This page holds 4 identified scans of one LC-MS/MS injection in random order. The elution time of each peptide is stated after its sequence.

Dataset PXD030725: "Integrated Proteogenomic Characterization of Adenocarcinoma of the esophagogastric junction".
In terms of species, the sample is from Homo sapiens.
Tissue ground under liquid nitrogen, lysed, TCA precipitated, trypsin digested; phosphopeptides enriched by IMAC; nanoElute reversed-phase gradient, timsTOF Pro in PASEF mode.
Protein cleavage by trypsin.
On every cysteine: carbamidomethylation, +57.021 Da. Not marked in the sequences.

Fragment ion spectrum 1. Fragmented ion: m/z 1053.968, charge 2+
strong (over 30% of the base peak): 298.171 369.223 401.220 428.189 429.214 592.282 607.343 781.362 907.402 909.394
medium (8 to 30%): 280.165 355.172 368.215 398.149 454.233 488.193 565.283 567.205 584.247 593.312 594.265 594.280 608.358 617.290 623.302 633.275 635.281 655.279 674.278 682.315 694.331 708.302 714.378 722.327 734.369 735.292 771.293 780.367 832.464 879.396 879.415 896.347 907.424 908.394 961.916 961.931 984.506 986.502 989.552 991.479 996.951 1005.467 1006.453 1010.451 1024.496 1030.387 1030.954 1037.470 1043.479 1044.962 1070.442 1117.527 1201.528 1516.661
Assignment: SPLMYEWYQEYYVGAAH
Posterior probability: 99%
Labelled peaks: 355.17 is y4 | 454.23 is y5 | 780.37 is y7 | 909.39 is y8 | 1037.47 is y9 | 961.93 is y15^2 | 1010.45 is y16^2 | 298.17 is b3 | 429.21 is b4 | 592.28 is b5 | 907.40 is b7 | 280.17 is b3-H2O | 401.22 is a4 | 1044.96 is precursor-H2O^2
Elution time: 76.8 minutes

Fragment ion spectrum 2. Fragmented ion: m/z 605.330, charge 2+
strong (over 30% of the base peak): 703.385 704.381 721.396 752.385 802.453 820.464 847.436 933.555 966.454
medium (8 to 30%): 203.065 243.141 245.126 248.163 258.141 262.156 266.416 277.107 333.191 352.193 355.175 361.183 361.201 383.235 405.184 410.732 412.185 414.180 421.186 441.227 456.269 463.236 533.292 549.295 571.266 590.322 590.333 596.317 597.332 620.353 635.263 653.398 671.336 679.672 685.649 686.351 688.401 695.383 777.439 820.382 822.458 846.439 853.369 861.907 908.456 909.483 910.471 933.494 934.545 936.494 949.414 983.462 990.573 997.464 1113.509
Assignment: HQALGITVLGSN
Posterior probability: 99%
Labelled peaks: 590.32 is y6 | 703.39 is y7 | 620.35 is b6 | 721.40 is b7 | 361.20 is b7^2 | 820.46 is b8 | 410.73 is b8^2 | 933.56 is b9 | 990.57 is b10 | 203.07 is y2-NH3 | 704.38 is b7-NH3 | 352.19 is b7-H2O^2 | 802.45 is b8-H2O | 596.32 is precursor-H2O^2
Elution time: 48.2 minutes

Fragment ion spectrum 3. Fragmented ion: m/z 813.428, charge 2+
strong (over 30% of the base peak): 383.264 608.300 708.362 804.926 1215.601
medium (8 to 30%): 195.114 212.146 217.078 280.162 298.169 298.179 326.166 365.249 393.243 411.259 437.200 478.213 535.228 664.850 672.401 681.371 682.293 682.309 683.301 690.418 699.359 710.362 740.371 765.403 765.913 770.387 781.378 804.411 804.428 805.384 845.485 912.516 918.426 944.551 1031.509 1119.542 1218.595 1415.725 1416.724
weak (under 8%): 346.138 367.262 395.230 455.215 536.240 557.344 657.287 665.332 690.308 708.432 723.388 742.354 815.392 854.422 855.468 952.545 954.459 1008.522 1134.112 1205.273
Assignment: PLSLPSLHVFGDTDK
Posterior probability: 99%
Labelled peaks: 478.21 is y4 | 535.23 is y5 | 682.31 is y6 | 781.38 is y7 | 918.43 is y8 | 1031.51 is y9 | 1215.60 is y11 | 608.30 is y11^2 | 664.85 is y12^2 | 1415.73 is y13 | 708.36 is y13^2 | 298.18 is b3 | 411.26 is b4 | 708.43 is b7 | 845.49 is b8 | 944.55 is b9 | 740.37 is b14^2 | 699.36 is y13-H2O^2 | 280.16 is b3-H2O | 393.24 is b4-H2O | 690.42 is b7-H2O | 383.26 is a4 | 804.43 is precursor-H2O^2 | 804.93 is precursor-NH3^2 | 681.37 is PSLHVF internal | 1416.72 is y13+i
Elution time: 64.9 minutes

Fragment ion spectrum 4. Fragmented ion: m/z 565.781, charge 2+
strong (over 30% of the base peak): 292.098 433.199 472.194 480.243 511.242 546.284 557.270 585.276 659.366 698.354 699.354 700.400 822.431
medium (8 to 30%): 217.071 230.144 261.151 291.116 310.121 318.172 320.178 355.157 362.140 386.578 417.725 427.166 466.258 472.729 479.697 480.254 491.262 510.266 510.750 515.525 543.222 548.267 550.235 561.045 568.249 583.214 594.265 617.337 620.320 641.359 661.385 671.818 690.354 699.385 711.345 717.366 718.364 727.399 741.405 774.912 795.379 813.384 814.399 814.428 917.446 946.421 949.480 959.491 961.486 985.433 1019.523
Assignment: GNHYILN[+0.9840]GNK
Posterior probability: 98%
Labelled peaks: 261.15 is y2 | 318.17 is y3 | 433.20 is y4 | 546.28 is y5 | 659.37 is y6 | 822.43 is y7 | 959.49 is y8 | 480.25 is y8^2 | 472.19 is b4 | 585.28 is b5 | 698.35 is b6 | 813.38 is b7 | 291.12 is b3-H2O | 292.10 is b3-NH3 | 568.25 is b5-NH3 | 795.38 is b7-H2O | 557.27 is precursor-NH3^2
Elution time: 14.2 minutes